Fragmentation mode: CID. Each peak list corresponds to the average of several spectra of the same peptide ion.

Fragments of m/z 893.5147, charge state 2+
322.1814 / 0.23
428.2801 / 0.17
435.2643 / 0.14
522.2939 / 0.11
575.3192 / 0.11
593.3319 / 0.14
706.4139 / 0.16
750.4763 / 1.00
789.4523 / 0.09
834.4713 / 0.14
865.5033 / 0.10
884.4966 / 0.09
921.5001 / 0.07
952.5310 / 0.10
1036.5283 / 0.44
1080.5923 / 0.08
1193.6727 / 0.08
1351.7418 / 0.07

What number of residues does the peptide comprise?
Peptide length = 17 residues.

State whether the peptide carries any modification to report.
No, there is none to report.

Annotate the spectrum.
750.4763 y7, 1036.5283 b10, 322.1814 b3, 428.2801 y4, 706.4139 b7, 593.3319 b6, 834.4713 b8, 435.2643 b4, 522.2939 b5, 575.3192 b6-H2O, 865.5033 y8, 952.5310 y9, 884.4966 precursor-H2O²⁺, 789.4523 y15²⁺, 1080.5923 y10, 1193.6727 y11, 921.5001 b9, 1351.7418 y13

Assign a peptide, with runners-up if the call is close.
AHLLSALQSDPPKPIAK, 99%